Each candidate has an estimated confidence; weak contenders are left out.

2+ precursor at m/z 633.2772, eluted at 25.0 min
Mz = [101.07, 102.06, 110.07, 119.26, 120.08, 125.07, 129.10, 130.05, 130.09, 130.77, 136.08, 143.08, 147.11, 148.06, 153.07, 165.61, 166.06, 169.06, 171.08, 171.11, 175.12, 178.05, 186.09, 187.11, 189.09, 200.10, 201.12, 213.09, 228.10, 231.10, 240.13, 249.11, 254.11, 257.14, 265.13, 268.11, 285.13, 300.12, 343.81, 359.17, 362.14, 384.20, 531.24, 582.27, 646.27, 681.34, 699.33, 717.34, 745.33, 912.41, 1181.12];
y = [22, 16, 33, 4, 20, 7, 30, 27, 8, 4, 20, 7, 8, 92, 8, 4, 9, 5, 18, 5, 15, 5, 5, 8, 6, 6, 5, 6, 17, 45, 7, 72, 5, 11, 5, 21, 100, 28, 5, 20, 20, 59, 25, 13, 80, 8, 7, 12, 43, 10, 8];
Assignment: FHVM[+15.9949]DVQGSTE - 0.99
Modifications: oxidation on M4
Precursor mass error: +0.4 ppm
Bonds covered: 7 of 10
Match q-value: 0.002
Protein match: Protein disulfide-isomerase A4 (Pdia4, P08003)
Protein's organism: Mus musculus
Observed mass: 1264.540 Da
Cleavage: one end was not made by the enzyme
Assigned peaks: y1+ (148.06) | y2+ (249.11) | b2+ (285.13) | b3+ (384.20) | b4+ (531.24) | b5+ (646.27) | b6+ (745.33) | y1-H2O+ (130.05) | y2-H2O+ (231.10) | b5-CH4SO+ (582.27) | b6-CH4SO+ (681.34) | b8-H2O+ (912.41) | a2+ (257.14) | a6+ (717.34) | int ST-H2O (171.08) | int QG (186.09) | int ST (189.09) | int VM[+15.9949]D (362.14) | Imm-Q (101.07) | Imm-E (102.06) | Imm-H (110.07) | Imm-F (120.08)

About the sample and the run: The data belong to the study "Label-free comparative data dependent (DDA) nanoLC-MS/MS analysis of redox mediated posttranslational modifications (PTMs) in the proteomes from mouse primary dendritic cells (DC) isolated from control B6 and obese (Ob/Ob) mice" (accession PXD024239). Biological source: Mus musculus. Digest: trypsin. MS used: Q Exactive HF.